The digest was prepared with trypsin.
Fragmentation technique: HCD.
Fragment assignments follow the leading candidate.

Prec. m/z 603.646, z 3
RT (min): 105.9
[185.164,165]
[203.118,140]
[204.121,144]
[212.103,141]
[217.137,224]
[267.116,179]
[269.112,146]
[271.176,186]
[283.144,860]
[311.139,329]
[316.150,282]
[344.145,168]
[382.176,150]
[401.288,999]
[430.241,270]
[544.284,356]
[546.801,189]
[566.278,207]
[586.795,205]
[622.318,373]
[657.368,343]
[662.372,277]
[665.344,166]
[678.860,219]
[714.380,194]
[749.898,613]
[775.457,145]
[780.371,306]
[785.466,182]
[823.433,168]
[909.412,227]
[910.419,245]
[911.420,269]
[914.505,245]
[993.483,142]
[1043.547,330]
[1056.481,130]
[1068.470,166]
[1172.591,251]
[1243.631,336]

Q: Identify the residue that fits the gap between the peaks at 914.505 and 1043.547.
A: Subtraction gives 129.042, which matches the residue mass of glutamate (E) (129.043).

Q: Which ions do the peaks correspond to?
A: y_4 430.241 | y_5 544.284 | y_6 657.368 | y_7 785.466 | y_8 914.505 | y_9 1043.547 | y_10 1172.591 | y_10++ 586.795 | y_11 1243.631 | y_11++ 622.318 | y_12++ 678.860 | y_13++ 714.380 | y_14++ 749.898 | y_15++ 823.433 | b_2 311.139 | b_3 382.176 | a_2 283.144 | int NP 212.103

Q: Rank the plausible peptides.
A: YFAAIAEEEKINPASR (confidence 0.99)

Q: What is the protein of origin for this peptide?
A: Trigger factor (tig, Q8KB57), residues 74 to 89.

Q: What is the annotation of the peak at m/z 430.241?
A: For m/z 430.241, the assignment is y_4: the last 4 residues (PASR), charge 1+.